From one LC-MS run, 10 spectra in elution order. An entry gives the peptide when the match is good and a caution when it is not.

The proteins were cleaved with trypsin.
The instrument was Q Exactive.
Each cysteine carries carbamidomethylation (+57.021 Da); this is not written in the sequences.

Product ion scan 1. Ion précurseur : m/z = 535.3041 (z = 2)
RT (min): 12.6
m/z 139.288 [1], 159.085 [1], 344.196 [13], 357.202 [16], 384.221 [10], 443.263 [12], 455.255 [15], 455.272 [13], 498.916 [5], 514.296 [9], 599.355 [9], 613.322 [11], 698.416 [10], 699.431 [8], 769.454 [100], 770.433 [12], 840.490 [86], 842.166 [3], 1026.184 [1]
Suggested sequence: TQAAVAAAAAPK [0.90]
Error: +0.8 ppm | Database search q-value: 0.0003
Peak annotations:
613.322 → b7
698.416 → y8
769.454 → y9
840.490 → y10

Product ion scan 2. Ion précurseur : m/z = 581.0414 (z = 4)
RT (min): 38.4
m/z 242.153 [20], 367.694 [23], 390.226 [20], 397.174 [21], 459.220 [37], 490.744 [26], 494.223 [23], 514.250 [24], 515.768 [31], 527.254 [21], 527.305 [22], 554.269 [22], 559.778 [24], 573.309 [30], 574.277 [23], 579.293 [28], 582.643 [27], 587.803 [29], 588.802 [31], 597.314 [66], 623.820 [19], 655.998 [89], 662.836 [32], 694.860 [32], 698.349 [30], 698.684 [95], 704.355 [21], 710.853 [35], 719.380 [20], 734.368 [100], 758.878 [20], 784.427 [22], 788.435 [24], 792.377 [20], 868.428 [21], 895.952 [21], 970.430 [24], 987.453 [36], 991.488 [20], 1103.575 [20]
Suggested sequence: EVEGYRAEAAAAGQALHHAVDR [0.90]
Error: +2.4 ppm | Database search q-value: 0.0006
Peak annotations:
367.694 → y6++
397.174 → b4-H2O
494.223 → b9-H2O++
574.277 → b11++
579.293 → y5-H2O
587.803 → y11++
597.314 → y5
698.349 → y20+++
734.368 → y6
758.878 → y15++
987.453 → b9-H2O
1103.575 → y10

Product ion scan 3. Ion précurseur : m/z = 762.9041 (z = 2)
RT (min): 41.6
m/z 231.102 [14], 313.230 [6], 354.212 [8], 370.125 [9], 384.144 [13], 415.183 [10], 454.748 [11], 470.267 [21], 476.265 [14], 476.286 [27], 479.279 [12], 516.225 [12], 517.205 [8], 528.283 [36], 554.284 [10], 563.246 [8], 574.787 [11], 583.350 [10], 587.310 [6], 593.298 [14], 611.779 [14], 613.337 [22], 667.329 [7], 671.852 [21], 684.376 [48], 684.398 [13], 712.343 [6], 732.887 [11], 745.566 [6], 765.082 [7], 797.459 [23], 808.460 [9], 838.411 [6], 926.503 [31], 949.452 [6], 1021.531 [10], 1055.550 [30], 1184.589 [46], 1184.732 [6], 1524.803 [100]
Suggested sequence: ALGVEEELAHTSIR [0.99]
Error: -0.5 ppm | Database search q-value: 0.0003
Peak annotations:
415.183 → GVEE internal
454.748 → y8-H2O++
470.267 → b5
476.286 → y4
528.283 → y9++
613.337 → y5
684.376 → y6
797.459 → y7
926.503 → y8
1055.550 → y9
1184.589 → y10
1524.803 → parent

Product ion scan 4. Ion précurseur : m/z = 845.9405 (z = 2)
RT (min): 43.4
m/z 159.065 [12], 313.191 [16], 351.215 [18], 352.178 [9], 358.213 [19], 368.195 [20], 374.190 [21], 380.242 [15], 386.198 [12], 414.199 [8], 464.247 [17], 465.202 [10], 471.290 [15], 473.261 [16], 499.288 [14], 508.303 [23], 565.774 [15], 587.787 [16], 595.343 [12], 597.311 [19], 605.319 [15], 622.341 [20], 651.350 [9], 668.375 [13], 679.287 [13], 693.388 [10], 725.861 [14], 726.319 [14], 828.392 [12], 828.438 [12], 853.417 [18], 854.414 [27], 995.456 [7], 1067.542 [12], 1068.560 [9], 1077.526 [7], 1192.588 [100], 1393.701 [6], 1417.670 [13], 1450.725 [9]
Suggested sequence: GIAGSLPELCANPHVR [0.90]
Error: +2.6 ppm | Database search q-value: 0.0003
Peak annotations:
368.195 → b5-H2O
386.198 → b5
471.290 → a6
499.288 → b6
508.303 → y4
587.787 → y10-H2O++
605.319 → y5-NH3
622.341 → y5
693.388 → y6
853.417 → y7
1077.526 → y9-H2O
1192.588 → y10
1417.670 → b14

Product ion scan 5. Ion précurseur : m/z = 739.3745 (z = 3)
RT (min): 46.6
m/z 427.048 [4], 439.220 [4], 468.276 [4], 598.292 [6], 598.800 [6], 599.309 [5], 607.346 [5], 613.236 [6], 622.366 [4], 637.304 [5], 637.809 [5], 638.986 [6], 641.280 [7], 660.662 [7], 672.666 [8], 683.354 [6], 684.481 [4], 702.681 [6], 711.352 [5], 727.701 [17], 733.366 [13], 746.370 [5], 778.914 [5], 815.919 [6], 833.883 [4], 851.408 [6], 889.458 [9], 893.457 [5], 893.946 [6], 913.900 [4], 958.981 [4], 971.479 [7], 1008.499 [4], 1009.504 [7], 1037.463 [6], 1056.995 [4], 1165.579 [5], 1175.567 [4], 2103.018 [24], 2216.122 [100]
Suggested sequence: LSTEGVDKIHDLGPLSDYEK [0.90]
Error: +0.4 ppm | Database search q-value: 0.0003
Peak annotations:
439.220 → y3
598.292 → b11++
637.304 → y11++
637.809 → y11++ isotope
638.986 → y17+++
641.280 → y5
672.666 → y18+++
683.354 → b13++
733.366 → parent-H2O+++
851.408 → y7
889.458 → b17++
893.457 → y16++
1008.499 → y18++
2103.018 → y19

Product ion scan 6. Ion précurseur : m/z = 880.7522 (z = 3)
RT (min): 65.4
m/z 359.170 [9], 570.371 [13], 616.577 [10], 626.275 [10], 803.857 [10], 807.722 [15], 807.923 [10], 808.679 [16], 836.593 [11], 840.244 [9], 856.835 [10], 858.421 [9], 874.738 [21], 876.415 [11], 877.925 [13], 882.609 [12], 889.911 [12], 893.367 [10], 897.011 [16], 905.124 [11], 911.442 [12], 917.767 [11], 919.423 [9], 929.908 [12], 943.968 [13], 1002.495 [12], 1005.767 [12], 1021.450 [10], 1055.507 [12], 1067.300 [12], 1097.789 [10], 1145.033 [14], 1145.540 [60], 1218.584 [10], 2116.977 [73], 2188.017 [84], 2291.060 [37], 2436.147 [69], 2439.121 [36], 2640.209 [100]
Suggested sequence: GFFTADDDSAELSANDEWVPLKGR [0.90]
Error: +7.9 ppm | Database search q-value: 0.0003
Peak annotations:
570.371 → y5
874.738 → parent-H2O+++
877.925 → y16-NH3++
943.968 → y17++
1145.033 → y21++
1218.584 → y22++
2116.977 → y19
2188.017 → y20
2436.147 → y22
2640.209 → parent

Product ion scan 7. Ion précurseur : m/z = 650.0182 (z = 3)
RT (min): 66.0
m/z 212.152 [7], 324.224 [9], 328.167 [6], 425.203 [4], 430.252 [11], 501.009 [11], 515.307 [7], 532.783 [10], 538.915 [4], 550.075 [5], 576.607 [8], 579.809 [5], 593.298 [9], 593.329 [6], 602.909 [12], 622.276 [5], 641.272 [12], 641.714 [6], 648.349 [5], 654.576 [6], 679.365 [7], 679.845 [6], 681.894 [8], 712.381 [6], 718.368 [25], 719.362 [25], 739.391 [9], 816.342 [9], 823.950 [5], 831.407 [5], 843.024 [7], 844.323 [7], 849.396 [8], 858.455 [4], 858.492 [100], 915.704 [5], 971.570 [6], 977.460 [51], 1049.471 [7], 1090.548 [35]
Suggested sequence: NRGGLGYMQIPILADTTK [0.90]
Error: +4.1 ppm | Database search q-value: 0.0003
Peak annotations:
324.224 → IPI internal
328.167 → b3
425.203 → b8++
648.349 → y6
718.368 → b7
831.407 → b8-H2O
849.396 → b8
858.492 → y8
971.570 → y9
977.460 → b9
1090.548 → b10

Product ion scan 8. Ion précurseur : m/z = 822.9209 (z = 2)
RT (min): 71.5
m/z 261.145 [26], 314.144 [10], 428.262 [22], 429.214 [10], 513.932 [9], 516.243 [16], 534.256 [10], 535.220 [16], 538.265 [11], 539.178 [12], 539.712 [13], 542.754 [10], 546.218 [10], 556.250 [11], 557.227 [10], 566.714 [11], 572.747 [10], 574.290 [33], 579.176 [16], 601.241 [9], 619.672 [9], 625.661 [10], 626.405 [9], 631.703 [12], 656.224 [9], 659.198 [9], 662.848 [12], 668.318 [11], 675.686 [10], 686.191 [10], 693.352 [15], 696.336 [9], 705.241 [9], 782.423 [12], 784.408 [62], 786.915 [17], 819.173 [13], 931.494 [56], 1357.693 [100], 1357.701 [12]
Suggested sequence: TWPESLFPMQPVGR [0.90]
Error: +8.7 ppm | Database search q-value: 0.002
Peak annotations:
428.262 → y4
574.290 → PESLF internal
696.336 → b6-H2O
784.408 → y7
931.494 → y8
1357.693 → y12

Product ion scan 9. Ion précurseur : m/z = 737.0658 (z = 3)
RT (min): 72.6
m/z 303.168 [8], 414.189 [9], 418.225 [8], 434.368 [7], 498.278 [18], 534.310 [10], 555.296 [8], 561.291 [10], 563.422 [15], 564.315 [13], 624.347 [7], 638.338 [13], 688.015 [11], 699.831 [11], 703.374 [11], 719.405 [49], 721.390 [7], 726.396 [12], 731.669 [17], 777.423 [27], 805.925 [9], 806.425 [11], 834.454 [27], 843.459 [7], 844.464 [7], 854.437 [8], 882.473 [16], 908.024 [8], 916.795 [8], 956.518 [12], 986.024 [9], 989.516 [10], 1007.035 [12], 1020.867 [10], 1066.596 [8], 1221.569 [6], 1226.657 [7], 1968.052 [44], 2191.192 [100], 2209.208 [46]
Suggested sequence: QIGPFLDTLVDKYPGVTFAK [0.60]; alternatively another sequence or form [0.40]
Peak annotations:
303.168 → y6-NH3++
719.405 → y7
777.423 → y14++
854.437 → b8-H2O
882.473 → y8
1066.596 → b10-H2O
1968.052 → y18

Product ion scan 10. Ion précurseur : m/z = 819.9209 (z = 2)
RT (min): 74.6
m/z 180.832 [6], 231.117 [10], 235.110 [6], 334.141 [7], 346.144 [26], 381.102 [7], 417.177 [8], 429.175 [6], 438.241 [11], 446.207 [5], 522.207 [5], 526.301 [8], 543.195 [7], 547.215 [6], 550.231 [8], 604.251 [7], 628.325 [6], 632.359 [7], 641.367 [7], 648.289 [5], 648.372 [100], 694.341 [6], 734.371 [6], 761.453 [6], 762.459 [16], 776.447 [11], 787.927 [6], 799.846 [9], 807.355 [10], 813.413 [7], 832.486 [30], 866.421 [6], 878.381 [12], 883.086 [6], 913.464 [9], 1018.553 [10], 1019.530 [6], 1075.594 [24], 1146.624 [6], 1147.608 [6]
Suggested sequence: MVDFAGWALPIQYK [0.99]
Error: -0.2 ppm | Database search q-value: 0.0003
Peak annotations:
231.117 → b2
334.141 → DFA internal
346.144 → b3
438.241 → y3
648.372 → y5
761.453 → y6
807.355 → b7
832.486 → y7
878.381 → b8
1018.553 → y8
1075.594 → y9
1146.624 → y10